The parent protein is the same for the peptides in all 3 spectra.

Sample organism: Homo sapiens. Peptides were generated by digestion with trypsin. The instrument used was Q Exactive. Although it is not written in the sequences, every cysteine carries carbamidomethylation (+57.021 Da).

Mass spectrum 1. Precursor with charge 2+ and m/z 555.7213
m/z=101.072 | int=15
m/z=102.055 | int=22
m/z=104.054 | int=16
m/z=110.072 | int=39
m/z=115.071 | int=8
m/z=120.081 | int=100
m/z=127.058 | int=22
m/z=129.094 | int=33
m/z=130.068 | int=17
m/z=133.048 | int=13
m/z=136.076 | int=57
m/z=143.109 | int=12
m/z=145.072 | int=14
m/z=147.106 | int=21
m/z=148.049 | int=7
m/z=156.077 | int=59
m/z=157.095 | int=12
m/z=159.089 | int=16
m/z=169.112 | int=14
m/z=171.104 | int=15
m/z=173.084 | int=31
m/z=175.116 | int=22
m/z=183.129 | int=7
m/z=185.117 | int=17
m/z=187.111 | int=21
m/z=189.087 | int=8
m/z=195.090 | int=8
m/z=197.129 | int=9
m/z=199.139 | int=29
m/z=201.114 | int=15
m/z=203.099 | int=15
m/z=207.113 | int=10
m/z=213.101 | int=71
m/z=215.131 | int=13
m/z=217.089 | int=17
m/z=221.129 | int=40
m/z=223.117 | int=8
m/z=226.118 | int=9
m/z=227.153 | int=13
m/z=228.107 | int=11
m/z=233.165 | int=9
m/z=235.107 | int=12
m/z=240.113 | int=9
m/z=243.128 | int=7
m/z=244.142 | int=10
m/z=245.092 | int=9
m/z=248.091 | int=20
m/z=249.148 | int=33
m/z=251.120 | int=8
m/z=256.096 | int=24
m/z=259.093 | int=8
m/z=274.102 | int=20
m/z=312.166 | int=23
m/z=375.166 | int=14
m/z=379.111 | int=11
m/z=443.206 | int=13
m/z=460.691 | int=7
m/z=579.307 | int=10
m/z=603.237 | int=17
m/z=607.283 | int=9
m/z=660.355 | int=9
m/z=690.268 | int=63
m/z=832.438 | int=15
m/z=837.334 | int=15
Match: GDTFSCMVGH (high)
Marked peaks: [(120.081, "imm. F"), (213.101, "y2"), (690.268, "y6"), (156.077, "y1"), (110.072, "imm. H"), (312.166, "y3"), (274.102, "b3"), (603.237, "y5"), (104.054, "imm. M"), (837.334, "y7"), (443.206, "y4"), (379.111, "SCM internal"), (460.691, "y8-H2O++")]

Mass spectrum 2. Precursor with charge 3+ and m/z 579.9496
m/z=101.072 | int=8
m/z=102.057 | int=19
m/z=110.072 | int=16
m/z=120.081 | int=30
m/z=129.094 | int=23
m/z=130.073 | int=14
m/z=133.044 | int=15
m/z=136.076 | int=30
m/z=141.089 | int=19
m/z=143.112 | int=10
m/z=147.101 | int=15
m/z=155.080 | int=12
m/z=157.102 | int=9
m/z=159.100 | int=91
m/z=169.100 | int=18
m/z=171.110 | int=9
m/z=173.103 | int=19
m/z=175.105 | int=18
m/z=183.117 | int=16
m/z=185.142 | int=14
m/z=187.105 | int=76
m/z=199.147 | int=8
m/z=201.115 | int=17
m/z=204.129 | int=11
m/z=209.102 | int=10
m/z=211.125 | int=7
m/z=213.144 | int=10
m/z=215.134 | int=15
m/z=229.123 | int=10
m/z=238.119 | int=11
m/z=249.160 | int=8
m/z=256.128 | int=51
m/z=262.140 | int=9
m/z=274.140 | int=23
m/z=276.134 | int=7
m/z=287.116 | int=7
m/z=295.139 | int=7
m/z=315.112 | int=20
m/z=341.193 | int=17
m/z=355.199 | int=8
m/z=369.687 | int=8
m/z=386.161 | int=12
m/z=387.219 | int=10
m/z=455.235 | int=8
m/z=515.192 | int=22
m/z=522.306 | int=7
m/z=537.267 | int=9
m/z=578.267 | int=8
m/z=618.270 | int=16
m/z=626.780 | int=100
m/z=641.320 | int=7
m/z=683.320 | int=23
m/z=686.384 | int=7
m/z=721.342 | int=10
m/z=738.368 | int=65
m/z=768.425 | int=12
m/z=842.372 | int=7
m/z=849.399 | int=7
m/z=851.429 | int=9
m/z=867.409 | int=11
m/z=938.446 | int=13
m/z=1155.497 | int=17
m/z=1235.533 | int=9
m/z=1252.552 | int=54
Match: VSSVLPGCAEPWNHGK (high)
Marked peaks: [(626.780, "y11++"), (187.105, "b2"), (738.368, "y6"), (1252.552, "y11"), (256.128, "b3-H2O"), (683.320, "y12++"), (274.140, "b3"), (515.192, "PGCAE internal"), (315.112, "PGC internal"), (1155.497, "y10"), (341.193, "y3"), (110.072, "imm. H"), (618.270, "y11-NH3++"), (133.044, "imm. C(cam)"), (938.446, "y8"), (155.080, "PG internal"), (867.409, "y7"), (721.342, "y6-NH3"), (1235.533, "y11-NH3"), (455.235, "y4"), (355.199, "b4-H2O"), (369.687, "y6++"), (641.320, "y5"), (849.399, "y7-H2O")]

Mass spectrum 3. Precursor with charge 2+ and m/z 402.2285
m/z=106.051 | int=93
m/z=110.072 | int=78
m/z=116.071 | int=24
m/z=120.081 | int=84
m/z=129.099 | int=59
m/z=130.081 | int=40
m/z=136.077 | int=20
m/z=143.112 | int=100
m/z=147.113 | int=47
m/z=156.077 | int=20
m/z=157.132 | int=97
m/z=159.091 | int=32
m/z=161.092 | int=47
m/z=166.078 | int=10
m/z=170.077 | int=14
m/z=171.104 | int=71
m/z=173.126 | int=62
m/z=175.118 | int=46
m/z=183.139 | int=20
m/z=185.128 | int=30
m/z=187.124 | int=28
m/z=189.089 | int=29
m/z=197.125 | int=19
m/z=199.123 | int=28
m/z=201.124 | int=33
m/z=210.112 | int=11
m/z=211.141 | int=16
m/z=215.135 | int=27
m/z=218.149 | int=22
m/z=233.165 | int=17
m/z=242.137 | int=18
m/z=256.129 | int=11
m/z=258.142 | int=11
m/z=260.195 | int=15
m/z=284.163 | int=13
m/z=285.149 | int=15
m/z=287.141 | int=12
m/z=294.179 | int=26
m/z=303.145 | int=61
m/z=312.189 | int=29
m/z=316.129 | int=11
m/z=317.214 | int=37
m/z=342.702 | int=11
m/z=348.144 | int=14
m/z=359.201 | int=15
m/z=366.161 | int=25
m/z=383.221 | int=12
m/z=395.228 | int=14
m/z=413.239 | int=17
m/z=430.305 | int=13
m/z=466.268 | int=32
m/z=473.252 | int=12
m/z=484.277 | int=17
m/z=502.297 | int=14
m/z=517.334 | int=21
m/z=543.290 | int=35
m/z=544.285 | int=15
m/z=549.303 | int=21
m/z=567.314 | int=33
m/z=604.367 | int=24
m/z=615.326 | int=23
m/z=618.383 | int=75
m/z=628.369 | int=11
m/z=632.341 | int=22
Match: TPLTATLS (high)
Marked peaks: [(106.051, "y1"), (201.124, "y2-H2O"), (567.314, "b6-H2O"), (466.268, "b5-H2O"), (312.189, "b3"), (294.179, "b3-H2O"), (413.239, "b4"), (484.277, "b5"), (395.228, "b4-H2O")]

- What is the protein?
  Immunoglobulin heavy constant alpha 1 (IGHA1, P01876).

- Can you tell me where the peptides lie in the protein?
  VSSVLPGCAEPWNHGK (185-200), TPLTATLS (213-220), GDTFSCMVGH (308-317).

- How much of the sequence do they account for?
  9%, that is 34 of 398 residues.